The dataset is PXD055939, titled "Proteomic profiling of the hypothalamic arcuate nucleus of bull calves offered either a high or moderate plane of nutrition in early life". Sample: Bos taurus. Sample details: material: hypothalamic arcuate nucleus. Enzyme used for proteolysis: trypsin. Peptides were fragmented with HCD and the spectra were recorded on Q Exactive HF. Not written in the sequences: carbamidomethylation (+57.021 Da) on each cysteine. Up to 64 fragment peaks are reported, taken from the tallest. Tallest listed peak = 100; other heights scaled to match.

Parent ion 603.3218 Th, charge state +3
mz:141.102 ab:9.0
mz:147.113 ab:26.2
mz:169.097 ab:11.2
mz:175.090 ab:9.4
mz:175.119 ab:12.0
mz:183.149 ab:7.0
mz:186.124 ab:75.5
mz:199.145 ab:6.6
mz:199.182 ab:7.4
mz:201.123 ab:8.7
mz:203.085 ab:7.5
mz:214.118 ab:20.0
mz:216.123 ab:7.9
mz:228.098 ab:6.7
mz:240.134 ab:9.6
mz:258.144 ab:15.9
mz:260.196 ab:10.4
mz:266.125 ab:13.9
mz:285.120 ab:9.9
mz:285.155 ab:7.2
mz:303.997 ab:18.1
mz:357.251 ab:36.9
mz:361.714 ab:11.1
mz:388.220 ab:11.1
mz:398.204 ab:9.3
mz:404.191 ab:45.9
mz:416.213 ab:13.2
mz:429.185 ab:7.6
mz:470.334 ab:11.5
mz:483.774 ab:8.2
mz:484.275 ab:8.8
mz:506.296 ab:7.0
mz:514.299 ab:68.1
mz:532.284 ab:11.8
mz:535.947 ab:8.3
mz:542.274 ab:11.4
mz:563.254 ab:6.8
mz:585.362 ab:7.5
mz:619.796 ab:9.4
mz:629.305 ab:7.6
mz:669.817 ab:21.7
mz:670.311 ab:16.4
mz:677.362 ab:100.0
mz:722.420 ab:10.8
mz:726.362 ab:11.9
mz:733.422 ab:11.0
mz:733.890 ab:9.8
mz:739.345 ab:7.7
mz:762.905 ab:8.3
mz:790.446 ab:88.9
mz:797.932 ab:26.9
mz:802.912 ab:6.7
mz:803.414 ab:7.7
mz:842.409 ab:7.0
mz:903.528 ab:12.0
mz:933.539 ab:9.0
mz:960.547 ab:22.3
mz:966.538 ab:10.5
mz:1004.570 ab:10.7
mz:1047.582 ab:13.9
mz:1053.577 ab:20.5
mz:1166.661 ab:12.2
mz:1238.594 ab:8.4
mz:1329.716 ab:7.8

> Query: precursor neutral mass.
It is 1806.944 Da, since (m/z − 1.00728) × 3 gives that value.

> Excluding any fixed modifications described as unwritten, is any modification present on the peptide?
No.

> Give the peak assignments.
147.113	y(1)
186.124	a(2)
214.118	b(2)
260.196	y(2)
266.125	int. AGH
285.155	b(3)
357.251	y(3)
361.714	y(6)(2+)
429.185	int. AGHY
470.334	y(4)
483.774	y(8)(2+)
484.275	y(8)(2+) isotope
532.284	y(14)(3+)
585.362	y(5)
669.817	b(12)(2+)
722.420	y(6)
726.362	b(13)(2+)
733.890	y(12)(2+)
797.932	y(14)(2+)
842.409	b(8)
966.538	y(8)
1053.577	y(9)
1166.661	y(10)
1329.716	y(11)

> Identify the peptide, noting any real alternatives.
NVAGHYISPFHDIPLK (0.99)